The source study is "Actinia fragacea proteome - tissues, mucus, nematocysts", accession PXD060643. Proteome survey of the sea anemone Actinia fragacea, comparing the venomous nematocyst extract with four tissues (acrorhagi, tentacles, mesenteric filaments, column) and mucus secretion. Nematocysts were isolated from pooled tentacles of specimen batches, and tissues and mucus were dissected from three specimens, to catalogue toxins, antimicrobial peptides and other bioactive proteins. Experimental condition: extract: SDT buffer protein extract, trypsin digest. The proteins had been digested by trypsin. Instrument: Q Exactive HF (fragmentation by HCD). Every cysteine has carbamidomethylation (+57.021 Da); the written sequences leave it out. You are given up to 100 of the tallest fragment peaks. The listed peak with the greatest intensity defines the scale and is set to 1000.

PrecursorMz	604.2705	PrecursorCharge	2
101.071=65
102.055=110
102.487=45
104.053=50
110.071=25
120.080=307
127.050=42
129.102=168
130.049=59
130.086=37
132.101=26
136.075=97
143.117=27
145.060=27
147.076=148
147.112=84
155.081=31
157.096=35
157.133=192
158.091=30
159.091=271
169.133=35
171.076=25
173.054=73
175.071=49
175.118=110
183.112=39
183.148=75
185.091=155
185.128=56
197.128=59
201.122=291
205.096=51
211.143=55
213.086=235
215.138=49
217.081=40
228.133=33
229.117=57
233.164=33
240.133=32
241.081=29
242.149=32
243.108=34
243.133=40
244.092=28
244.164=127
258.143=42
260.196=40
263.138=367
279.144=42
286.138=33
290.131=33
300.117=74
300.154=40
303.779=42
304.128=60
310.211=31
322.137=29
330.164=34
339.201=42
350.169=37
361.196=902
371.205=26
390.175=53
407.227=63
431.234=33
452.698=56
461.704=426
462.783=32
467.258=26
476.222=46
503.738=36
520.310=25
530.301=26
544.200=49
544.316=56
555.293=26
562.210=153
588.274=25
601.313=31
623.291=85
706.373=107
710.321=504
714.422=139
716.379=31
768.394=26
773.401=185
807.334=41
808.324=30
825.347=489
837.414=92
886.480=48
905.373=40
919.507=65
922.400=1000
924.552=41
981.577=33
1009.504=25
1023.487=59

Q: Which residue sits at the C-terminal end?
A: Arginine (R)

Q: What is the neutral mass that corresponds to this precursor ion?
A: Computed: 1206.526 Da. Method: (m/z − 1.00728) × 2.

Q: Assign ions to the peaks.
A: 175.12 [y_1], 361.20 [y_2], 476.22 [y_3], 623.29 [y_4], 710.32 [y_5], 825.35 [y_6], 922.40 [y_7], 461.70 [y_7^2], 173.05 [b_2], 286.14 [b_3], 158.09 [y_1-17], 807.33 [y_6-18], 808.32 [y_6-17], 905.37 [y_7-17], 452.70 [y_7-18^2], 145.06 [a_2], 258.14 [a_3], 183.15 [int. IP-28], 185.09 [int. PD-28], 201.12 [int. DI-28], 211.14 [int. IP], 213.09 [int. PD], 229.12 [int. DI], 300.12 [int. PDS], 562.21 [int. PDSFD], 120.08 [imm F], 159.09 [imm W]

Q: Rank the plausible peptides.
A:
1. GDIPDSFDWR, confident, 99%

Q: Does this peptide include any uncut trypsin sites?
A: No.

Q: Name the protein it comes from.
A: Cathepsin L-like (LOC116308980, A0A6P8JGH4, Actinia tenebrosa), residues 262 to 271.

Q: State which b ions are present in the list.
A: b2 and b3.